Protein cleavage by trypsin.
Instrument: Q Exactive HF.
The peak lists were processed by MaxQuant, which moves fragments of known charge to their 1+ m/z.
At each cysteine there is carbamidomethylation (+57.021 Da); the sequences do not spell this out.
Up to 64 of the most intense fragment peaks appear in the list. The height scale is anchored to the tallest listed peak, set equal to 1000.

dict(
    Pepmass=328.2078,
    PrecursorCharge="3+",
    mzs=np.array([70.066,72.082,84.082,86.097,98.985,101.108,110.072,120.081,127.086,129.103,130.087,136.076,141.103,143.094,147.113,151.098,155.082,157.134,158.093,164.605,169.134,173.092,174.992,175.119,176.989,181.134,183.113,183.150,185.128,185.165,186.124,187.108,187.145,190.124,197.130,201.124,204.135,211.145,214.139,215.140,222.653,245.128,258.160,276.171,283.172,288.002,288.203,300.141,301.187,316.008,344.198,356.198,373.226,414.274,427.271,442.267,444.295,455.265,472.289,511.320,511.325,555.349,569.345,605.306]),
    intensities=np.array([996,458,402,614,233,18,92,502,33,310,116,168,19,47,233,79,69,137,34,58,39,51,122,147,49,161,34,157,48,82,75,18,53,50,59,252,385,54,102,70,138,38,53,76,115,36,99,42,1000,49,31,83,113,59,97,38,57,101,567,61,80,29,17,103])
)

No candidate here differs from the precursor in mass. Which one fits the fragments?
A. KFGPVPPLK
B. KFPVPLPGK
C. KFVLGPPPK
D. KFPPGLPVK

B fits best.

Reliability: 99%
Peak assignments: 70.07 imm P, 72.08 imm V, 84.08 imm K-NH3, 86.10 imm L/I, 101.11 a1, 120.08 imm F, 127.09 PG-CO internal, 129.10 y1-H2O, 130.09 y1-NH3, 147.11 y1, 151.10 y3++, 155.08 PG internal, 169.13 PV-CO internal, 183.15 PL-CO internal, 186.12 y2-H2O, 187.11 y2-NH3, 197.13 PV internal, 204.14 y2, 211.15 PL internal, 245.13 FP internal, 258.16 b2-H2O, 276.17 b2, 301.19 y3, 344.20 FPV internal, 356.20 b3-NH3, 373.23 b3, 414.27 y4, 444.30 a4, 455.27 b4-NH3, 472.29 b4, 511.33 y5, 569.35 b5